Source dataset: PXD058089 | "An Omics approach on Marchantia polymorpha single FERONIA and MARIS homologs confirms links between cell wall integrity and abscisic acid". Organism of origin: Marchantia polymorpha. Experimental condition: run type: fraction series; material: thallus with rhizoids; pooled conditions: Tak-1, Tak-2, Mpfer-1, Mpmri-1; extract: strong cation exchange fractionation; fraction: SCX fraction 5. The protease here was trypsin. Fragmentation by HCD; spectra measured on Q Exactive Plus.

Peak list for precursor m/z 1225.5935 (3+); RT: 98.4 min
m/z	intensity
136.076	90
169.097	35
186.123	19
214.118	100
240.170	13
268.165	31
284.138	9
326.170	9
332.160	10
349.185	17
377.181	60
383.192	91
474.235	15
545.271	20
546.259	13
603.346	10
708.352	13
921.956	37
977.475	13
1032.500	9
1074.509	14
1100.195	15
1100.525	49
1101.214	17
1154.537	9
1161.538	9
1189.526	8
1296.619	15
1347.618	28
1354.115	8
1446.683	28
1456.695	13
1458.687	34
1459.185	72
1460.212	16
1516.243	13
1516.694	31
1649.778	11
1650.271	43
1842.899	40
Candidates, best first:
* [+43.0058]-GIYPAVDPLDSTSTMLQPWIVGEEHYETAQGVK: 0.40
Fragment annotation:
- 214.118: b2+
- 383.192: int PAVD
- 136.076: immonium Y
- 1459.185: y26++ M+1
- 377.181: b3+
- 1100.525: y30+++ M+1
- 1842.899: y16+
- 921.956: y16++
- 169.097: int PA
- 1458.687: y26++
- 268.165: int PAV
- 1347.618: y12+
- 1446.683: y13+
- 545.271: b5+
- 186.123: a2+
- 349.185: a3+
- 1100.195: y30+++
- 474.235: b4+
- 977.475: y17-NH3++
- 1649.778: y30++
- 332.160: int YPA
- 603.346: y6+
- 326.170: int DPL
- 284.138: int PW
- 1161.538: y10+
- 1032.500: y9+